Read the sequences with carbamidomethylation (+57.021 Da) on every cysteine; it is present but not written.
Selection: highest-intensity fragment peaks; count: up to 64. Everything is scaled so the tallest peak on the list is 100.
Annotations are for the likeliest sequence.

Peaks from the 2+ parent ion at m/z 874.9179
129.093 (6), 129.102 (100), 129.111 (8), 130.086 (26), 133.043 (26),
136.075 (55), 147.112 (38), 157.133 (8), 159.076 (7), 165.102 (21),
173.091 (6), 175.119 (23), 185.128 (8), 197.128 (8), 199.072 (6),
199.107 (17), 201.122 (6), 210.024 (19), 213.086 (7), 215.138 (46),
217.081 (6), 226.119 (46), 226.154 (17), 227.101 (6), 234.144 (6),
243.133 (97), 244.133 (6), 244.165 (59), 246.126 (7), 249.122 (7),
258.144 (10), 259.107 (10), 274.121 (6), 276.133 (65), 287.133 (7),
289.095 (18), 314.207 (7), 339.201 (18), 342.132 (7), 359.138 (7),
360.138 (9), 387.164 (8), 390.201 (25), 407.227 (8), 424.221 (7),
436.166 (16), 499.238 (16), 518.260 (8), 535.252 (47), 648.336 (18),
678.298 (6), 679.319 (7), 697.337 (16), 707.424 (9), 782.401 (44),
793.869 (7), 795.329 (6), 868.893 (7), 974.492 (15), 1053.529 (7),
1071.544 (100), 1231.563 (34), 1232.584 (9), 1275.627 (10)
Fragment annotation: 147.112 y(1) +K; 535.252 y(4) +CVE; 648.336 y(5) +I; 974.492 y(8) +TPQ; 1071.544 y(9) +P; 243.133 b(2) +LE; 390.201 b(3) +F; 518.260 b(4) +Q; 129.102 y(1)-H2O; 130.086 y(1)-NH3; 258.144 y(2)-H2O; 1053.529 y(9)-H2O; 215.138 a(2); 339.201 int(PQI); 359.138 int(CPT); 436.166 int(FQC); 133.043 immonium C(cam)
Leading candidate: LEFQCPTPQICVEK, probability 99%
Mods: only the fixed ones
Molecular formula: C76H121N19O24S2
Calculated mass: 1747.8273 Da
Mass error: -3.5 ppm
Explained intensity: 47%
Bonds covered: 8 of 13
From protein: Choline transporter-like protein 2 (SLC44A2, Q8IWA5)
Protein positions: 102-115

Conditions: The sample comes from Homo sapiens. Experimental condition: clinical group: rheumatoid arthritis; material: CD4+ T cells; method: LC-MS/MS Q Exactive. These are HCD spectra.